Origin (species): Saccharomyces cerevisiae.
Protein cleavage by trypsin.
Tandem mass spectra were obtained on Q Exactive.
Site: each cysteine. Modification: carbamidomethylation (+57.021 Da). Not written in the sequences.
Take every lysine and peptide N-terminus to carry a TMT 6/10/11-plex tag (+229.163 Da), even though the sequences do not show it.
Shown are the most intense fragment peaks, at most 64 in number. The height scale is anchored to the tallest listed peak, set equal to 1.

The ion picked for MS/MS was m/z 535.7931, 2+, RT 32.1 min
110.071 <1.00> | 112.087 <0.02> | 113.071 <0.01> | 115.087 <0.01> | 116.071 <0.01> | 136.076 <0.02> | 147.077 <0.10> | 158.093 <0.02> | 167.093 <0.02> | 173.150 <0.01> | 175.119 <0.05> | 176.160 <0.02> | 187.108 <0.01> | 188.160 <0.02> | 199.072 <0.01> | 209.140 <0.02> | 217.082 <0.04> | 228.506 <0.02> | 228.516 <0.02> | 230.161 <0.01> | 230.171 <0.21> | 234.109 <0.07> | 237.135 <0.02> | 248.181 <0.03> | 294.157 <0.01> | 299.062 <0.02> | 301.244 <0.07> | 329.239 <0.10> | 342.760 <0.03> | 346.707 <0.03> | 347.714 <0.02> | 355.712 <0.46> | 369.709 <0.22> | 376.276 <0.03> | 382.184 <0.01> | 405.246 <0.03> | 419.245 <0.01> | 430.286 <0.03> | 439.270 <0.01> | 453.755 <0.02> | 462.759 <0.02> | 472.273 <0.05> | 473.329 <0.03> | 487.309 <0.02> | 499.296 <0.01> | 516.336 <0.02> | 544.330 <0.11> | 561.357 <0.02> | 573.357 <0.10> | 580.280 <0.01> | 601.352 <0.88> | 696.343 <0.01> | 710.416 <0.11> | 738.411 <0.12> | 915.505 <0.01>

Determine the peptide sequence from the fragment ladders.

The 2+ precursor ion, m/z 535.7931, has neutral mass 1069.572 Da.

b ladder from the N-terminus, baseline proton = 1.007:
b1 329.239: +328.232 = V with the terminal +229.16
b2 430.286: +101.047 = T
b3 487.309: +57.023 = G
b4 544.330: +57.021 = G
b5 601.352: +57.022 = G
b6 738.411: +137.059 = H
How far from the last b ion to MH+ minus water? 314.16 = a gap that fits Q + W (order open)

The steps fix VTGGGH[314.16 Da], where a mass stands for residues that they leave open.

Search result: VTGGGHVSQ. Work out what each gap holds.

314.16 Da is VSQ, whose residues add up to 314.159.
Its calculated mass is 1069.572 Da, and the precursor gives 1069.572.

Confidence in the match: very strong
Fragment matches: y1 at 147.08; y2 at 234.11; b1 at 329.24; b2 at 430.29; b3 at 487.31; b4 at 544.33; b5 at 601.35; b6 at 738.41; b6(2+) at 369.71; b7(2+) at 419.25; b8(2+) at 462.76; y2-NH3 at 217.08; b8-H2O(2+) at 453.76; a1 at 301.24; a4 at 516.34; a5 at 573.36; a6 at 710.42; int(VS) at 187.11; int(HV-CO) at 209.14; int(HV) at 237.14; int(GHV) at 294.16; immonium H at 110.07; cleaved tag at 230.17